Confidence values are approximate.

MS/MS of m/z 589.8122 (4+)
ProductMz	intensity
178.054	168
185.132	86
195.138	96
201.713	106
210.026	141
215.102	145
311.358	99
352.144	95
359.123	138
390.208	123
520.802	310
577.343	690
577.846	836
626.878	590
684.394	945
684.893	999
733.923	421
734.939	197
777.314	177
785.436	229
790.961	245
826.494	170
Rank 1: DENAFEALVDVIVRPAAGVGGTR 0.90
Calculated monoisotopic mass: 2355.2183 Da | Precursor error: +0.6 ppm | Bond coverage: 9 of 22 | Order not shown by the fragments: D1-N3, A4-A7, V13-R14, P15-V19, G20-R23
Peak annotations:
* 215.102 = internal VD
* 359.123 = b3
* 390.208 = y4
* 520.802 = y11^2+
* 577.343 = y12^2+
* 577.846 = y12^2+ iso1
* 626.878 = y13^2+
* 684.394 = y14^2+
* 684.893 = y14^2+ iso1
* 733.923 = y15^2+
* 777.314 = b7
* 785.436 = y9

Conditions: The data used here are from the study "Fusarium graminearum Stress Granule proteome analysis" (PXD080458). Biological source: Fusarium graminearum. enzyme=trypsin. These spectra were measured on Q Exactive.